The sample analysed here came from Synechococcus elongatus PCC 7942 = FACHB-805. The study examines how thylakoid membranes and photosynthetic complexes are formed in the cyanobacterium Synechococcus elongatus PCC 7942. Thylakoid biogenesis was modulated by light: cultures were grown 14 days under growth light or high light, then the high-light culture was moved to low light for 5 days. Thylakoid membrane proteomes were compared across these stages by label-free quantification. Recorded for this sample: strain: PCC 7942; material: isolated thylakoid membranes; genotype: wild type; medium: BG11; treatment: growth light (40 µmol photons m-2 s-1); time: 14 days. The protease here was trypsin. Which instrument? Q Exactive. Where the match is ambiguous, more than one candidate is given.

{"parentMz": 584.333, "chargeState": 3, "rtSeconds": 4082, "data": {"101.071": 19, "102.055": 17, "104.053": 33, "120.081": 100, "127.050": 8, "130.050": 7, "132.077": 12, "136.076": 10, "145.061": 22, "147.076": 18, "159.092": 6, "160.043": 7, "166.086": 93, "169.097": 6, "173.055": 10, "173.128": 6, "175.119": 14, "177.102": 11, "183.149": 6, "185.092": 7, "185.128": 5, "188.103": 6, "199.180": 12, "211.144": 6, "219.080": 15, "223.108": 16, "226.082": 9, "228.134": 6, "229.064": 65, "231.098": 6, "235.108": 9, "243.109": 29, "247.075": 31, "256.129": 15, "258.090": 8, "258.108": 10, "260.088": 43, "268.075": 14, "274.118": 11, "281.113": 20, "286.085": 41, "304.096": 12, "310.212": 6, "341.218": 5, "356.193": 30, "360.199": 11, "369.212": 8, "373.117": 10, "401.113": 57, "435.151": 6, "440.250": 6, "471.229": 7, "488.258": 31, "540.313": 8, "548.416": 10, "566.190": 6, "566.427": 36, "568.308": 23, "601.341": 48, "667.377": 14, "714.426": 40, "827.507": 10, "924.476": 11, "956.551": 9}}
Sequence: SPAIAGAVQEILIQANR
Assignment confidence: 99%
Modifications: none; Molecular formula: C76H131N23O24; Calculated mass: 1749.9737 Da; Bonds covered: 13 of 16
Ions assigned:
imm Q	101.071
imm E	102.055
y1	175.119
b2	185.092
a3	228.134
b3	256.129
a4	341.218
GAVQ internal	356.193
y3	360.199
b4	369.212
b5	440.250
y4-NH3	471.229
y4	488.258
a7	540.313
b7	568.308
y5	601.341
b8	667.377
y6	714.426
y7	827.507
b10	924.476
y8	956.551